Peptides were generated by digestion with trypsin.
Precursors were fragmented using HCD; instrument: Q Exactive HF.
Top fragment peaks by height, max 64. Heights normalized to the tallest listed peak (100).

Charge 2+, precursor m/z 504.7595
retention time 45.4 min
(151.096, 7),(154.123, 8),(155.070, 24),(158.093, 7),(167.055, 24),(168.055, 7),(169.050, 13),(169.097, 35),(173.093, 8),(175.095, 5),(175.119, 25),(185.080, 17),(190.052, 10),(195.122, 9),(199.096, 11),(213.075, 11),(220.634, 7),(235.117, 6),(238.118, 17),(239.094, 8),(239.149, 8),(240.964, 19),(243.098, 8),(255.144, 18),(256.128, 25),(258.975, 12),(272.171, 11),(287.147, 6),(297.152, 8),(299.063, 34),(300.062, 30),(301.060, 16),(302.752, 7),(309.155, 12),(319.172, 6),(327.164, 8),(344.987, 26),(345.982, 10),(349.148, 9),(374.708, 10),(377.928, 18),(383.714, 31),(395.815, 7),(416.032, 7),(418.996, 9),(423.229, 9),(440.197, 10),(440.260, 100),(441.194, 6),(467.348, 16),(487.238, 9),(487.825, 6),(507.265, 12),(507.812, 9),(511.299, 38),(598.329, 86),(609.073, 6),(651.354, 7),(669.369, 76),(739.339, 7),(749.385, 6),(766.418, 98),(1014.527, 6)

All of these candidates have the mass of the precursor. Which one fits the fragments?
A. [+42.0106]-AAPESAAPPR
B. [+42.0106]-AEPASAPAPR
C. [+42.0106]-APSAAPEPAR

B
Matched fragment ions of the b and y series: 5 for A, 9 for B and 1 for C.

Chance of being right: 0.99
Fragment assignments: 175.119 (y1+); 272.171 (y2+); 440.260 (y4+); 511.299 (y5+); 598.329 (y6+); 669.369 (y7+); 766.418 (y8+); 383.714 (y8++); 243.098 (b2+); 158.093 (y1-NH3+); 255.144 (y2-NH3+); 423.229 (y4-NH3+); 651.354 (y7-H2O+); 749.385 (y8-NH3+); 374.708 (y8-H2O++); 169.097 (int. PA); 238.118 (int. PAS-H2O); 256.128 (int. PAS); 327.164 (int. PASA)